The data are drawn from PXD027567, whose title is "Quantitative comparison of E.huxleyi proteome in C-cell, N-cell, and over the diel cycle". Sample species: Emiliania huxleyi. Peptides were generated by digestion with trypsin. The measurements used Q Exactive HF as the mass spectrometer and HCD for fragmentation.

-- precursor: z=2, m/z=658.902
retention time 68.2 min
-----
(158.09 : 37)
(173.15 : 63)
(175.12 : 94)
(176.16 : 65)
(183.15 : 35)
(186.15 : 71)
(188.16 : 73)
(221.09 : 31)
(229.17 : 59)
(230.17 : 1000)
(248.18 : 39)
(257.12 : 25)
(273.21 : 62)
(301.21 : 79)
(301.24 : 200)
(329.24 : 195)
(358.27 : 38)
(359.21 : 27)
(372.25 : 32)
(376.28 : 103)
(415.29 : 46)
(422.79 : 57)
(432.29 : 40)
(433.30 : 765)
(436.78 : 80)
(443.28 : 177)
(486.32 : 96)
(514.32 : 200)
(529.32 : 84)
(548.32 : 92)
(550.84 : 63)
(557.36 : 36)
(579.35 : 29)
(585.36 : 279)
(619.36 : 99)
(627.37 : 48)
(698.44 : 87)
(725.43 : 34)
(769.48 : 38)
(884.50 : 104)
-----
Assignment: (tmt)-VNAAIAN(deam)GK(tmt)
Confidence: 0.99
Other candidates: none found
PTMs: a TMT 6/10/11-plex tag on the N-terminus, deamidation on N7 and a TMT 6/10/11-plex tag on K9
Chemical formula: C52[13C]8H103N13[15N]2O17
Matched intensity: 75%
Cleavages seen: 8 of 8
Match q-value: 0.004
Neutral mass: 1315.789 Da
Peak annotations:
-----
(158.09 : 37) "none"
(173.15 : 63) "none"
(175.12 : 94) "none"
(176.16 : 65) "none"
(183.15 : 35) "none"
(186.15 : 71) "none"
(188.16 : 73) "none"
(221.09 : 31) "none"
(229.17 : 59) "none"
(230.17 : 1000) "intact tag"
(248.18 : 39) "none"
(257.12 : 25) "int. NAA"
(273.21 : 62) "none"
(301.21 : 79) "none"
(301.24 : 200) "a1"
(329.24 : 195) "b1"
(358.27 : 38) "y1-H2O"
(359.21 : 27) "none"
(372.25 : 32) "none"
(376.28 : 103) "y1"
(415.29 : 46) "a2"
(422.79 : 57) "none"
(432.29 : 40) "none"
(433.30 : 765) "y2"
(436.78 : 80) "none"
(443.28 : 177) "b2"
(486.32 : 96) "a3"
(514.32 : 200) "b3"
(529.32 : 84) "none"
(548.32 : 92) "y3"
(550.84 : 63) "none"
(557.36 : 36) "a4"
(579.35 : 29) "none"
(585.36 : 279) "b4"
(619.36 : 99) "y4"
(627.37 : 48) "none"
(698.44 : 87) "b5"
(725.43 : 34) "none"
(769.48 : 38) "b6"
(884.50 : 104) "b7"
-----